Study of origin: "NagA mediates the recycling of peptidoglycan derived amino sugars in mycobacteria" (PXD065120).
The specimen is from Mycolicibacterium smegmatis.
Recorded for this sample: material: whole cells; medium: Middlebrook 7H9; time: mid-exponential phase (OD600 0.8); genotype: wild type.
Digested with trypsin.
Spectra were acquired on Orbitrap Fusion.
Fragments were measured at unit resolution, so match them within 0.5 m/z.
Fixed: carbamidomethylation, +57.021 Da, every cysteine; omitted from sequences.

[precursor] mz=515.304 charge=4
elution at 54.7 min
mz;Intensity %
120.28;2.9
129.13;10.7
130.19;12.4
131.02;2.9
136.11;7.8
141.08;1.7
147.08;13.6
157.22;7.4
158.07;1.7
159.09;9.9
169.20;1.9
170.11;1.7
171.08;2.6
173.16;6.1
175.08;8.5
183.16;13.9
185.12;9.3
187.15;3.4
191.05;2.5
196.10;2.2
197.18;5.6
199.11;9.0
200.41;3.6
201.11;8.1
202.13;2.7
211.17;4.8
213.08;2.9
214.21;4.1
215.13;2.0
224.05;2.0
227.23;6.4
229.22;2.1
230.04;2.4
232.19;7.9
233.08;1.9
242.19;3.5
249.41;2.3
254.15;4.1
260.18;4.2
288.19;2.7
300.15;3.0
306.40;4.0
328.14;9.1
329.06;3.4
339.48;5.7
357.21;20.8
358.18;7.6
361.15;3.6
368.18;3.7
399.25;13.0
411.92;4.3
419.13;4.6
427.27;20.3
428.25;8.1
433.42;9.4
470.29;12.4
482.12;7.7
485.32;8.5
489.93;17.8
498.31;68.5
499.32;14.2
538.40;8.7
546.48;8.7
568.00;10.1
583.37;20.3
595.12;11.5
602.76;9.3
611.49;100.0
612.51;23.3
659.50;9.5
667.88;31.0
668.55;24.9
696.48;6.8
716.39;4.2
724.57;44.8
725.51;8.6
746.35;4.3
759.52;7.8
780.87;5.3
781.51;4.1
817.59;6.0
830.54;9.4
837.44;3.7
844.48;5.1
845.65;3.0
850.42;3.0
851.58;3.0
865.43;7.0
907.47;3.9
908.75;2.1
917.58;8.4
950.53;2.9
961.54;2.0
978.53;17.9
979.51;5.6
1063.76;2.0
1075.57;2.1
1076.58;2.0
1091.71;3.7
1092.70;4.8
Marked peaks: {"y1": 147.08, "y2": 260.18, "y3": 357.21, "y5": 485.32, "y12(2+)": 667.88, "b4": 328.14, "b5": 427.27, "b6": 498.31, "b9": 837.44, "b17(2+)": 851.58, "y1-NH3": 130.19, "b2-NH3": 197.18, "b3-NH3": 254.15, "a5": 399.25, "a6": 470.29, "a7": 583.37, "a1 or y1-H2O": 129.13, "b7 or y11(2+)": 611.49, "b8 or y13(2+)": 724.57, "b6+i": 499.32}
Proposed sequence: RGGGVALLLSNIREHGAPIK - confident
Modified residues: none | Chemical formula: C90H156N30O25 | Calculated mass: 2057.1858 Da | Cleavages seen: 9 of 19 | Protein match: Ribonucleoside-diphosphate reductase subunit alpha 1 (nrdE1, P0CG99) | Position in protein: 211-230 | Precursor neutral mass: 2057.187 Da